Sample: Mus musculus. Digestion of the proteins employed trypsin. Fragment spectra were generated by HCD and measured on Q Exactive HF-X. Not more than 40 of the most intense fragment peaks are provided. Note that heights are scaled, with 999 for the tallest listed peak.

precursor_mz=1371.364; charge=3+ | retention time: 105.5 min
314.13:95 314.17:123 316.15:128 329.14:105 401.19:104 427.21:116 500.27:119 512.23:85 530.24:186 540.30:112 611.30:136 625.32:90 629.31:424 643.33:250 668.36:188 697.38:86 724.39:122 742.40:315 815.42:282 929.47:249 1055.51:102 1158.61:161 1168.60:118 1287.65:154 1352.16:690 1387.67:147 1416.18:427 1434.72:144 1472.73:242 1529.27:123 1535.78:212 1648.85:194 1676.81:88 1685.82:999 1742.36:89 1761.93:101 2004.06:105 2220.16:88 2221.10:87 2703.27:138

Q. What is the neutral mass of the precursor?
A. The expression (m/z − 1.00728) × 3 evaluates to 4111.070 Da.

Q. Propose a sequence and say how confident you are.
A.
1. VTDLAELPSEILGAPEAADTDLEILTFETKNPTELAER: 99%

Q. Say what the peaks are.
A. 314.13 (int. PSE), 314.17 (int. LAE), 316.15 (b3), 500.27 (b5), 540.30 (int. PSEIL), 611.30 (b6-H2O), 629.31 (b6), 724.39 (b7-H2O), 742.40 (b7), 815.42 (y7), 929.47 (y8), 1055.51 (b10), 1158.61 (y10), 1168.60 (b11), 1287.65 (y11), 1352.16 (y24 2+), 1387.67 (y25 2+), 1416.18 (y26 2+), 1434.72 (y12), 1472.73 (y27 2+), 1529.27 (y28 2+), 1535.78 (y13), 1648.85 (y14), 1676.81 (y31-H2O 2+), 1685.82 (y31 2+), 1742.36 (y32 2+), 1761.93 (y15), 2004.06 (y17), 2220.16 (y19)

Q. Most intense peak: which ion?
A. The signal at m/z 1685.82 corresponds to y31 2+, namely the last 31 residues (PSEILGAPEAADTDLEILTFETKNPTELAER), charge 2+.